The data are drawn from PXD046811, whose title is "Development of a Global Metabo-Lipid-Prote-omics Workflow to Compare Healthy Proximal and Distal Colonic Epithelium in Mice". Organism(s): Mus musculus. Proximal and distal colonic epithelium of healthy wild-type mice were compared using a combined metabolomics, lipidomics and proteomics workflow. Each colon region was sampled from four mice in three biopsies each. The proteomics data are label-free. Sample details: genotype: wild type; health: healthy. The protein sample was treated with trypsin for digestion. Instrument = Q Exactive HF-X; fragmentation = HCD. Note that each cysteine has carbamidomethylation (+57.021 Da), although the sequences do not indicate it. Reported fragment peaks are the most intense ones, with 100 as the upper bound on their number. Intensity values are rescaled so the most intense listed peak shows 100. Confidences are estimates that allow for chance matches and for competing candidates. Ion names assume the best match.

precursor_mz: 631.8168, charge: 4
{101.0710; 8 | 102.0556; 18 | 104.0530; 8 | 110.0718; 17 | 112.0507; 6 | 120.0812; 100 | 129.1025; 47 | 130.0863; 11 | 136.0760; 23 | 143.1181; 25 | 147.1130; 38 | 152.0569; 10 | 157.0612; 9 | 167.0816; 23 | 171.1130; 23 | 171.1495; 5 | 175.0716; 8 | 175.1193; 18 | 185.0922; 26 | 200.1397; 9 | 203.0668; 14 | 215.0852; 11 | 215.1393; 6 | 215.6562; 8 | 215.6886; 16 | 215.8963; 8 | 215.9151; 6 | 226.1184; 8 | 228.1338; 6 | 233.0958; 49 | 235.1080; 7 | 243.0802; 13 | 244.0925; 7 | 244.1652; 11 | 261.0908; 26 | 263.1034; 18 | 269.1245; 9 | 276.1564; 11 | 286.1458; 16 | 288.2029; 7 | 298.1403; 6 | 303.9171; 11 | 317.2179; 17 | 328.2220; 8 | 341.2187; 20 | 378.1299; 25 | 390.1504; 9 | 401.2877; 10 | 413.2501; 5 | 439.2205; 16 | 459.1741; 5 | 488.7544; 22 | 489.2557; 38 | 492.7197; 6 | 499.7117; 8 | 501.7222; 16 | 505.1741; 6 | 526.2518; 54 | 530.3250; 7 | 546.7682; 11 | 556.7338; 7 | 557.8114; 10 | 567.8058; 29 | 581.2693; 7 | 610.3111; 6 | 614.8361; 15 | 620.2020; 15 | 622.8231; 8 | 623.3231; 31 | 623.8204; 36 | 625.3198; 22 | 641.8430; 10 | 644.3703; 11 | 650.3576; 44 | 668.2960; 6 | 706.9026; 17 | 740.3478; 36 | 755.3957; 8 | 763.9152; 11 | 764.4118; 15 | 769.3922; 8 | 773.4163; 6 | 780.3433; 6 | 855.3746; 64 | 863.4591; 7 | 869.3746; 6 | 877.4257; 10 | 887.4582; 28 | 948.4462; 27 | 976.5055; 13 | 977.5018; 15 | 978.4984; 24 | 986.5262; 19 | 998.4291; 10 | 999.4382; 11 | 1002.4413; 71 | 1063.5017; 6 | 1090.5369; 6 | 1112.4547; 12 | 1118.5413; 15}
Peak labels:
m/z 175.1193: y1 +R
m/z 288.2029: y2 +L
m/z 401.2877: y3 +L
m/z 530.3250: y4 +E
m/z 644.3703: y5 +N
m/z 773.4163: y6 +E
m/z 887.4582: y7 +N
m/z 986.5262: y8 +V
m/z 557.8114: y9++ +K
m/z 614.8361: y10++ +N
m/z 650.3576: y11++ +A
m/z 706.9026: y12++ +L
m/z 763.9152: y13++ +N
m/z 203.0668: b2 +SD
m/z 581.2693: b5 +QLH
m/z 668.2960: b6 +S
m/z 869.3746: b8 +SN
m/z 998.4291: b9 +E
m/z 499.7117: b9++
m/z 1112.4547: b10 +N
m/z 556.7338: b10++
m/z 755.3957: y6-H2O
m/z 641.8430: y11-NH3++
m/z 175.0716: a2
m/z 101.0710: Q immonium
m/z 102.0556: E immonium
m/z 110.0718: H immonium
m/z 764.4118: y13++ isotope
m/z 999.4382: b9 isotope
Shortlist:
  SDQLHSSNENLANKVNENELLR 99%
Modifications: none; Precursor mass error: +2.7 ppm; Intensity explained: 22%; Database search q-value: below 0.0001; Measured neutral mass: 2523.238 Da
Probable co-eluting peptide: EMFDDVSYEK (2+, m/z 631.77): y1 147.1130, b2 261.0908, y2 276.1564, y3 439.2205, y4 526.2518, y5 625.3198, y6 740.3478, y7 855.3746, y8 1002.4413